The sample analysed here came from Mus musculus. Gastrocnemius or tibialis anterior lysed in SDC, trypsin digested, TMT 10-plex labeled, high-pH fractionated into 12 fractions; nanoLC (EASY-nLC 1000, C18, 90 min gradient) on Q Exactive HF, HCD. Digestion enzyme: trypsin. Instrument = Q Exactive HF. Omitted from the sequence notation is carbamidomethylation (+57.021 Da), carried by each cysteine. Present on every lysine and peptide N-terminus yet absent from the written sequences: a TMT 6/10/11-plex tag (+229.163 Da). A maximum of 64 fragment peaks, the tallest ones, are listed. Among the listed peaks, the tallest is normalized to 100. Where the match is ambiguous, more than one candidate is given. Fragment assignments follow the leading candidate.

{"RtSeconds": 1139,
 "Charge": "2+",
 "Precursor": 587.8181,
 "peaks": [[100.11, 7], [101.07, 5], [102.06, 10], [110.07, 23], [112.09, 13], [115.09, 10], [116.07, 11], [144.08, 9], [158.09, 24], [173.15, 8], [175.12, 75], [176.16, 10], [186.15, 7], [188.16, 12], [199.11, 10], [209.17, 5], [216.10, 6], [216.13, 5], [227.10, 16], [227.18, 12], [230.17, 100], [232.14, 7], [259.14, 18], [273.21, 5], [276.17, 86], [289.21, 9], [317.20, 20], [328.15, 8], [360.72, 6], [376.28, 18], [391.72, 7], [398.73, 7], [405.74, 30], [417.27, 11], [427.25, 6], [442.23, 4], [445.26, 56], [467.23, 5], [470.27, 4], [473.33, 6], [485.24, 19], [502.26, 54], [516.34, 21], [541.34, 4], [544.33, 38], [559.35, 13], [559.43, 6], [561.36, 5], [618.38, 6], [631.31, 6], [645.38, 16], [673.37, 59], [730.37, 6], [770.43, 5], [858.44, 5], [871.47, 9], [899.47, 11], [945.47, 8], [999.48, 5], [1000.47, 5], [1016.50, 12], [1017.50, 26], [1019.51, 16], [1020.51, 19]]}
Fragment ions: 175.12 y1, 276.17 y2, 502.26 y4, 631.31 y5, 730.37 y6, 858.44 y7, 317.20 b1, 445.26 b2, 544.33 b3, 673.37 b4, 770.43 b5, 899.47 b6, 158.09 y1-NH3, 259.14 y2-NH3, 485.24 y4-NH3, 427.25 b2-H2O, 289.21 a1, 417.27 a2, 516.34 a3, 645.38 a4, 871.47 a6, 199.11 internal EP-CO, 227.10 internal EP, 328.15 internal PET, 101.07 imm Q, 102.06 imm E, 112.09 imm R-NH3, 230.17 whole tag
Putative IDs: {"SQVEPETR": "99%"}
Chemical formula: C46[13C]4H84N13[15N]O18
Precursor mass error: +2.0 ppm
Share of listed intensity explained: 67%
Backbone bonds with an ion: 7 of 7
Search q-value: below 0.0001
Organism: Mus musculus